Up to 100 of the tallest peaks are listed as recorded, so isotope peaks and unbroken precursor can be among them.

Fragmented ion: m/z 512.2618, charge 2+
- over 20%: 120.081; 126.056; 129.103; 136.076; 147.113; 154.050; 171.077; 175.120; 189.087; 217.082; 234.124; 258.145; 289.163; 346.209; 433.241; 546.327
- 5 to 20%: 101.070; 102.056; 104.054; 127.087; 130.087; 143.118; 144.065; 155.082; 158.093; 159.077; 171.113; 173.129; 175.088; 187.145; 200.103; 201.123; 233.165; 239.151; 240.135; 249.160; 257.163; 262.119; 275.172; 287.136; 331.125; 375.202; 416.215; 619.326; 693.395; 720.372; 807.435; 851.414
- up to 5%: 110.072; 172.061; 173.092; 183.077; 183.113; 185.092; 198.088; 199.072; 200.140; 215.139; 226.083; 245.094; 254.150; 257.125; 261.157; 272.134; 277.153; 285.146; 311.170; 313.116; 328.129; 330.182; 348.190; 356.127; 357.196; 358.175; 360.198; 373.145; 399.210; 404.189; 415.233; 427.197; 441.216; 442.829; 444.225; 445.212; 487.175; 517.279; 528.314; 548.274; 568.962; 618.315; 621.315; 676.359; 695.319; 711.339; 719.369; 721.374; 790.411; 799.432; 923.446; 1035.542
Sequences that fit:
1. SENFLSAQK	almost certain
Modified residues: none
Calculated mass: 1022.5033 Da
Error: +5.6 ppm
Share of listed intensity explained: 59%
Source protein: endopeptidase La (HMPREF9195_02006, A0AA87NL21)
Residues: 144-152
Observed mass: 1022.509 Da
Order taken from the database: S1-E2
Explained peaks:
- 101.07: imm. Q
- 102.06: imm. E
- 120.08: imm. F
- 129.10: y1-H2O
- 130.09: y1-NH3
- 147.11: y1
- 159.08: int. SA
- 173.13: int. LS-CO
- 183.11: int. LS-H2O
- 189.09: a2
- 199.07: b2-H2O
- 200.10: int. AQ
- 201.12: int. LS
- 217.08: b2
- 234.12: int. NF-CO
- 257.16: y2-H2O
- 258.15: y2-NH3
- 262.12: int. NF
- 275.17: y2
- 287.14: int. SAQ
- 313.12: b3-H2O
- 330.18: int. FLS-H2O
- 331.13: b3
- 346.21: y3
- 348.19: int. FLS
- 375.20: int. NFL
- 415.23: y4-H2O
- 416.22: y4-NH3
- 433.24: y4
- 528.31: y5-H2O
- 546.33: y5
- 693.40: y6
- 790.41: y7-NH3
- 807.44: y7

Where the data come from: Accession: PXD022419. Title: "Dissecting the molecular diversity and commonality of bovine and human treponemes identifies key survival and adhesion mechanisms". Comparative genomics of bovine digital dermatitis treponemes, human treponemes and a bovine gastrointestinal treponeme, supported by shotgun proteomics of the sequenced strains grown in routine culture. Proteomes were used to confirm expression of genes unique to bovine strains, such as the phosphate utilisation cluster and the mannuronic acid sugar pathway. Proteolytic enzyme: trypsin. Source instrument: Q Exactive.